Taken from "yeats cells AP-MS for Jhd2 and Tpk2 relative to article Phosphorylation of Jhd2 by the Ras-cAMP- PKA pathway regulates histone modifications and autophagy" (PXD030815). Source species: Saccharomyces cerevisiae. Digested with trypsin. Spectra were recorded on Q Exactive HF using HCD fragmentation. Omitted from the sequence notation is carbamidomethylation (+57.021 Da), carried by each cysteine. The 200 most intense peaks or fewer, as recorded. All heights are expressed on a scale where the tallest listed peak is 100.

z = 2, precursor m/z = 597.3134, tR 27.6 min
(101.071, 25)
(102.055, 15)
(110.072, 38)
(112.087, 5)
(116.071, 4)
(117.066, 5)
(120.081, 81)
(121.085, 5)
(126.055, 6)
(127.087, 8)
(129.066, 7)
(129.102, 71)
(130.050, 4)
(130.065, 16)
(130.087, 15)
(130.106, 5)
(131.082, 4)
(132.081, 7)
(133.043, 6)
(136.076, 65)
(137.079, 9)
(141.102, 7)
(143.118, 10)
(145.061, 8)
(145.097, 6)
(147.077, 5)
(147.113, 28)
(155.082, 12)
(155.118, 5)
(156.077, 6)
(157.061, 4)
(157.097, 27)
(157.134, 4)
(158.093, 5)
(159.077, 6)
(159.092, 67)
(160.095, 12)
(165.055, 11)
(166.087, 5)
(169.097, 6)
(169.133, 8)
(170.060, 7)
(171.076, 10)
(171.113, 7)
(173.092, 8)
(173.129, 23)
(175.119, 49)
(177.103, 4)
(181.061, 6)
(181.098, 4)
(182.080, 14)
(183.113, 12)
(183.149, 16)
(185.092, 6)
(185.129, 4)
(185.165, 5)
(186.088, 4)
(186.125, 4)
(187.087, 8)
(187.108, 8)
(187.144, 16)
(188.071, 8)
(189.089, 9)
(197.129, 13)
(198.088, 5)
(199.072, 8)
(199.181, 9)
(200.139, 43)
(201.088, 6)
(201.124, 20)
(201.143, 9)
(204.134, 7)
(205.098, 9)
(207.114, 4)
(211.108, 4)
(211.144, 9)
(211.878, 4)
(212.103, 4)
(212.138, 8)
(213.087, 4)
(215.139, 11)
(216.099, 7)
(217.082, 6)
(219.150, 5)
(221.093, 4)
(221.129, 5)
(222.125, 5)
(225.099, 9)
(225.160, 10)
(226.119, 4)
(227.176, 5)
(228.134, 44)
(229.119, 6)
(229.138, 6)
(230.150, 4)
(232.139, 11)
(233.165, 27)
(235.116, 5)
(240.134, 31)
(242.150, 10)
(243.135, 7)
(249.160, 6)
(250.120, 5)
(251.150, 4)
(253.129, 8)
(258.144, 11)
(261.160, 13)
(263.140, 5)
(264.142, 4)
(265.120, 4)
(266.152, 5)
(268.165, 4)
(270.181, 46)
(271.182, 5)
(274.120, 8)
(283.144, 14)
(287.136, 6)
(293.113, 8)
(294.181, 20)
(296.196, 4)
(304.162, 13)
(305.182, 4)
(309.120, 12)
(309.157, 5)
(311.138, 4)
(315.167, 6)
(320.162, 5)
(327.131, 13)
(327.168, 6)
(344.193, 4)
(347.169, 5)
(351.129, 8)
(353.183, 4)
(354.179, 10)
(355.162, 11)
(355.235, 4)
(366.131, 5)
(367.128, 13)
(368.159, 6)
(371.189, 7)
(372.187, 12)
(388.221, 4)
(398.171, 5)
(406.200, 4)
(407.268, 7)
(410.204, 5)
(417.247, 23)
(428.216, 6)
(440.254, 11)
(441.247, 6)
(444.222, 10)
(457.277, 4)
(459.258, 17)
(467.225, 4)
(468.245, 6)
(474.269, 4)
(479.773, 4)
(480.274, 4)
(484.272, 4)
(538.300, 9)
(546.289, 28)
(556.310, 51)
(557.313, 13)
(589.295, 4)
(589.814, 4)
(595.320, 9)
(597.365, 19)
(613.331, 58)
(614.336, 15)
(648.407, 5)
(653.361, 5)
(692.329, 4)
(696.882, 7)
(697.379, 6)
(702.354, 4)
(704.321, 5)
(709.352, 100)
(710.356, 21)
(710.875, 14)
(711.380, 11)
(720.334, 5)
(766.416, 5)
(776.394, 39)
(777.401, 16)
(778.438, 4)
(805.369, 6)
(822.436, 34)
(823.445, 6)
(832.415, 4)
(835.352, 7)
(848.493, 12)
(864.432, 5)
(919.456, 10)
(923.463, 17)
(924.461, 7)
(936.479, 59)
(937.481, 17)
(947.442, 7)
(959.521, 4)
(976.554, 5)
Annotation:
  175.119 y1
  304.162 y2
  417.247 y3
  546.289 y4
  709.352 y5
  822.436 y6
  936.479 y7
  145.061 b2
  258.144 b3
  372.187 b4
  158.093 y1-NH3
  287.136 y2-NH3
  692.329 y5-NH3
  919.456 y7-NH3
  240.134 b3-H2O
  354.179 b4-H2O
  355.162 b4-NH3
  468.245 b5-NH3
  117.066 a2
  230.150 a3
  344.193 a4
  315.167 int(SIN)
  406.200 int(IYE)
  102.055 immonium E
  112.087 immonium R-NH3
  136.076 immonium Y
  137.079 immonium Y 13C
  710.356 y5 13C
  823.445 y6 13C
  937.481 y7 13C
Peptide matches:
  GSINIYEIER 99%
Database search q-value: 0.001; Cleavage: one end was not made by the enzyme